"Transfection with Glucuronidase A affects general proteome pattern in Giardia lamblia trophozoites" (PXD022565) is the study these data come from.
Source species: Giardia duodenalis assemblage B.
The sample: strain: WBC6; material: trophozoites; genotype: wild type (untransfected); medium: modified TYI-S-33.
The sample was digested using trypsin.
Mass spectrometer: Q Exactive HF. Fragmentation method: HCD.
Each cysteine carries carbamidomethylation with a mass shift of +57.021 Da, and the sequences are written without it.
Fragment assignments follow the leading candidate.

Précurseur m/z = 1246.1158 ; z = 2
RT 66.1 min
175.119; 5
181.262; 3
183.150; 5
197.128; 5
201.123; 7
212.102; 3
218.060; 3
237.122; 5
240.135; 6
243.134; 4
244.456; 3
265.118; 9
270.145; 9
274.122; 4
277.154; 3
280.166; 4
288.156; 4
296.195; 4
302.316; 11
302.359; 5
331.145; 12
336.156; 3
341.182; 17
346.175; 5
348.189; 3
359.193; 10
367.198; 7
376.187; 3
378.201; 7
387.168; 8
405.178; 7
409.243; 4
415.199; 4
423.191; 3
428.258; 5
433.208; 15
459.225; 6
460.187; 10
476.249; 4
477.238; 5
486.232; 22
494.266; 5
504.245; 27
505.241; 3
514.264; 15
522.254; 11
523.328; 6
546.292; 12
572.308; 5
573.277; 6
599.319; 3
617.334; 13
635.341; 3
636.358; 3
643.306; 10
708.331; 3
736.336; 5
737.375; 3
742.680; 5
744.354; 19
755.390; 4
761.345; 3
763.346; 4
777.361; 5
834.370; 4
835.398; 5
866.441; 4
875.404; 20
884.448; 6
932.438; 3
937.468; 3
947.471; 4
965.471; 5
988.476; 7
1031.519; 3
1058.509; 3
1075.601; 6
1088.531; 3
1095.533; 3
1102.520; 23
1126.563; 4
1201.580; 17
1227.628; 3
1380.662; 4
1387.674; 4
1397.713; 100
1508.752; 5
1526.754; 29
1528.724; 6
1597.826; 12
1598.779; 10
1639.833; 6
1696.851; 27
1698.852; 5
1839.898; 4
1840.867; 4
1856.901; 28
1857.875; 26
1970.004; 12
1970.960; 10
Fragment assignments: 367.198 [y3+ +GYK], 514.264 [y4+ +F], 643.306 [y5+ +E], 744.354 [y6+ +T], 875.404 [y7+ +M], 988.476 [y8+ +I], 1102.520 [y9+ +N], 1201.580 [y10+ +V], 1397.713 [y12+ +PV], 1526.754 [y13+ +E], 1639.833 [y14+ +L], 1696.851 [y15+ +G], 1856.901 [y16+ +C], 359.193 [b4+], 522.254 [b5+ +Y], 635.341 [b6+ +I], 965.471 [b9+ +CGL], 1380.662 [y12-NH3+], 1508.752 [y13-H2O+], 1058.509 [y18-NH3++], 240.135 [b3-H2O+], 341.182 [b4-H2O+], 504.245 [b5-H2O+], 617.334 [b6-H2O+], 777.361 [b7-H2O+], 834.370 [b8-H2O+], 947.471 [b9-H2O+], 197.128 [PV internal], 201.123 [VT internal], 218.060 [CG internal], 237.122 [TY-CO internal], 243.134 [LE internal], 265.118 [TY internal], 270.145 [SVT-H2O internal], 274.122 [IC internal], 277.154 [YI internal], 288.156 [SVT internal], 296.195 [PVV internal], 331.145 [ICG internal], 378.201 [TYI internal], 460.187 [CGLE internal]
Likeliest peptide: ASVTYICGLEPVVNIMTEFGYK
Chance of being right: 0.99
Calculated mass: 2490.2175 Da | Cleavages seen: 15 of 21 | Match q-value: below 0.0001 | Precursor neutral mass: 2490.217 Da | Order taken from the database: A1-T4, P11-V12, G20-K22